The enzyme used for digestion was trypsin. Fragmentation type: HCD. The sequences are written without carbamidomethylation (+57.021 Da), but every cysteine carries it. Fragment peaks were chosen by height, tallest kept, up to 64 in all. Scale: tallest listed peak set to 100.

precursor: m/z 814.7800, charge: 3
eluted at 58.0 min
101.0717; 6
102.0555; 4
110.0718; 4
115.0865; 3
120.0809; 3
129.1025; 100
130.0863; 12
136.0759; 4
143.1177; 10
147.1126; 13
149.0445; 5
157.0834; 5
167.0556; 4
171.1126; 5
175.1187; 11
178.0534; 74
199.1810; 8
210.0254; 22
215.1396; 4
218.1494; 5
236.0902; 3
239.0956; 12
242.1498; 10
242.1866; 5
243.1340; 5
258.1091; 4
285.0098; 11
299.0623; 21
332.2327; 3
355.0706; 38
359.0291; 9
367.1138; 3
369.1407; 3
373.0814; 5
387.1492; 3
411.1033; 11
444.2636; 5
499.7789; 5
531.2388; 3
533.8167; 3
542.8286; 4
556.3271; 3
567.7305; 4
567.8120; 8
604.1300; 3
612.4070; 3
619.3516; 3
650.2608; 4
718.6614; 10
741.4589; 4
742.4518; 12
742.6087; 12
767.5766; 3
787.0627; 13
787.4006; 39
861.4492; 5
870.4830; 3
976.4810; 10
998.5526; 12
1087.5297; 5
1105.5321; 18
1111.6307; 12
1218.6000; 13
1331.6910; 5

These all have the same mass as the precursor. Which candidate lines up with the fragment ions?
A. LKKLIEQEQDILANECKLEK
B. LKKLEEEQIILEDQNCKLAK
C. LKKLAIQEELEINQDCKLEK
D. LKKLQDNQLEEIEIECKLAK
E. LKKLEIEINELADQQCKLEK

Answer: B
Matched b and y fragment ions: 2 for A, 16 for B, 2 for C, 4 for D and 3 for E.

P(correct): 0.99
Ion assignments:
  101.0717 imm. Q
  102.0555 imm. E
  129.1025 y1-H2O
  130.0863 y1-NH3
  147.1126 y1
  218.1494 y2
  242.1866 b2
  369.1407 internal EEQ-H2O
  387.1492 internal EEQ
  499.7789 b8 2+
  556.3271 b9 2+
  612.4070 b5
  619.3516 y5
  741.4589 b6
  861.4492 y7
  870.4830 b7
  976.4810 y8
  998.5526 b8
  1087.5297 y9-H2O
  1105.5321 y9
  1111.6307 b9
  1218.6000 y10
  1331.6910 y11